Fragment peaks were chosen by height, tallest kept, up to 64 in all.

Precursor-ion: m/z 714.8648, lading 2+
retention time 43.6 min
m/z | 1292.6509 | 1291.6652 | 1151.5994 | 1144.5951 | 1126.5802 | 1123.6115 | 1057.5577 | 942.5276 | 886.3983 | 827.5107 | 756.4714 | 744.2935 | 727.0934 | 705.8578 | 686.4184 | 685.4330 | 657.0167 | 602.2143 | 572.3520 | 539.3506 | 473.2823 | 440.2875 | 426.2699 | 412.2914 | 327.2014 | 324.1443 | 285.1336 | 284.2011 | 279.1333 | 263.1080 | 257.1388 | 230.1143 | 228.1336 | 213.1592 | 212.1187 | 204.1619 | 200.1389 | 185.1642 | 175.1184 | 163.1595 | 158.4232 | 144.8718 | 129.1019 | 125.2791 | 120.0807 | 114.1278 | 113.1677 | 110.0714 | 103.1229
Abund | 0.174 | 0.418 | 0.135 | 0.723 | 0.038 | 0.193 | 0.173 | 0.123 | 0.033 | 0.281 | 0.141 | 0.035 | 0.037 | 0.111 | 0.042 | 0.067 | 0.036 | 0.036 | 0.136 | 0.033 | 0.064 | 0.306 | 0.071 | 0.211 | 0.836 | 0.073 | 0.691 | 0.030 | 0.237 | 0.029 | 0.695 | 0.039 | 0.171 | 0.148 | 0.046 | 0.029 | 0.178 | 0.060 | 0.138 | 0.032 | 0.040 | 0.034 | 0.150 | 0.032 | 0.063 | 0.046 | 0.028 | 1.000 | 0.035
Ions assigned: 110.07 [immonium H], 120.08 [immonium F], 175.12 [y1+], 185.16 [internal-IV-CO], 213.16 [internal-IV], 228.13 [internal-GGI], 257.14 [a2+], 285.13 [b2+], 327.20 [internal-IVGG], 473.28 [y5+], 572.35 [y6+], 602.21 [b5+], 685.43 [y7+], 705.86 [p-H2O++], 744.29 [b7+], 756.47 [y8+], 827.51 [y9+], 942.53 [y10+], 1057.56 [y11+], 1126.58 [y12-H2O+], 1144.60 [y12+], 1291.67 [y13+]
Proposed peptide: HFSDDAAIVGGIAR (prob. 99%)
Elemental formula: C62H97N19O20
Precursor mass error: -0.5 ppm
Intensity explained: 73%
Cleavages seen: 10 of 13
Precursor neutral mass: 1427.715 Da

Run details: Protease used: trypsin. Acquisition was done on Q Exactive.